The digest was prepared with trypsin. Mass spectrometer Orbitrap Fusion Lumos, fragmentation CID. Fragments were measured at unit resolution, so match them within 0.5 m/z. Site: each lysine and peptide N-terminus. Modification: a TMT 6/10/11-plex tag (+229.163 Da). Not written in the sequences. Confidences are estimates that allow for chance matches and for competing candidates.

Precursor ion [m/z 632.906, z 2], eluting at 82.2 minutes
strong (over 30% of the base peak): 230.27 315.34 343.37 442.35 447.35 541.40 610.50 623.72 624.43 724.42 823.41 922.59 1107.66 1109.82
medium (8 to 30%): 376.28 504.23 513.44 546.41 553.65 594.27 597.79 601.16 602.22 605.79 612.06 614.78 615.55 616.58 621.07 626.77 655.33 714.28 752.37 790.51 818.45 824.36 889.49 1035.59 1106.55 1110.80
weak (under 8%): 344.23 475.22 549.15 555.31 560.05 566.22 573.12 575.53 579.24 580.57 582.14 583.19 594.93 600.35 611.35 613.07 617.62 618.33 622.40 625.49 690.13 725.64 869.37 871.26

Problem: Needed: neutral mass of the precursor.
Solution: (m/z − 1.00728) × 2 = 1263.797 Da.

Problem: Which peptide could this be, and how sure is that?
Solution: {"IVVNYAK": 0.99}

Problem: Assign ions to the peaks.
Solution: a1 315.34, b1 343.37, y1 376.28, b2 442.35, y2 447.35, a3 513.44, b3 541.40, y3 610.50, y3 13C 611.35, precursor-18^2 623.72, b4 655.33, y4 724.42, a5 790.51, b5 818.45, y5 823.41, y5 13C 824.36, b6 889.49, y6 922.59

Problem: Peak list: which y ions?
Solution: y1, y2, y3, y4, y5 and y6.

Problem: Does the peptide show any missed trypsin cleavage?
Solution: The peptide contains none.